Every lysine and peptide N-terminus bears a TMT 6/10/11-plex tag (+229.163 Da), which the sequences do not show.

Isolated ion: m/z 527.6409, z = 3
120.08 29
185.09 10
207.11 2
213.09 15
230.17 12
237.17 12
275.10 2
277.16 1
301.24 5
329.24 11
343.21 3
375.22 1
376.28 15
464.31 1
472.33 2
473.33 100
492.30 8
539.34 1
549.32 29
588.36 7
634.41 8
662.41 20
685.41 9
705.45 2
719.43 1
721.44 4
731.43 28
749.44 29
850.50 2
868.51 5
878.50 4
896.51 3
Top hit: VYGISFPDPK [99%]
PTMs: only the fixed ones
Theoretical neutral mass: 1579.9016 Da
Bond coverage: 9 of 9
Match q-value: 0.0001
From protein: threonine--tRNA ligase (ThrRS, Q8MRL7)
Species: Drosophila melanogaster
Identified fragments:
120.08: F immonium
185.09: int PD-CO
213.09: int PD
230.17: tag ion
237.17: y2^2
301.24: a1
329.24: b1
343.21: y4^2
376.28: y1
464.31: a2
473.33: y2
492.30: b2
549.32: b3
588.36: y3
634.41: a4
662.41: b4
685.41: y4
721.44: a5
731.43: b5-H2O
749.44: b5
868.51: a6
878.50: b6-H2O
896.51: b6

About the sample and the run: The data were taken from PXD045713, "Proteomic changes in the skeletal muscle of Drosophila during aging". The sample was taken from Drosophila melanogaster. Sample conditions: run type: fraction series; strain: w1118; material: thorax (skeletal muscle), male; mixed conditions: age 1 week and 8 weeks; fraction: 6. Protease for the digest: trypsin. Fragmentation was carried out by HCD, with Orbitrap Fusion as the instrument.